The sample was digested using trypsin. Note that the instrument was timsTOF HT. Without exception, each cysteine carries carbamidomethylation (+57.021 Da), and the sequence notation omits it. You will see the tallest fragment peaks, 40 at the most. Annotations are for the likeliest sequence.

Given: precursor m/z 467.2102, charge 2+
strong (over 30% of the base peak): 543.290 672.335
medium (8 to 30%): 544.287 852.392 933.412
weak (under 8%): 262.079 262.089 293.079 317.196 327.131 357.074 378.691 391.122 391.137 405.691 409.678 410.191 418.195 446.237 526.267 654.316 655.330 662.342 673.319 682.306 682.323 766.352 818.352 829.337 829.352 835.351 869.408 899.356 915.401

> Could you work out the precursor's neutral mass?
The value is 932.406 Da, the product of (m/z − 1.00728) and 2.

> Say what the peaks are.
262.09  b2
317.20  y3
327.13  b3-CH4SO
391.12  b3
410.19  y7^2
446.24  y4
526.27  y5-NH3
543.29  y5
654.32  y6-H2O
672.34  y6
933.41  parent

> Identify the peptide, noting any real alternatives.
{"NM(ox)EPEAAR": "99%"}

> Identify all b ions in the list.
b2 and b3.

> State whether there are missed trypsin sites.
Missed sites: 0.

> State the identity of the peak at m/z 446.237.
You are looking at y4 at m/z 446.237, which corresponds to the last 4 residues (EAAR), charge 1+.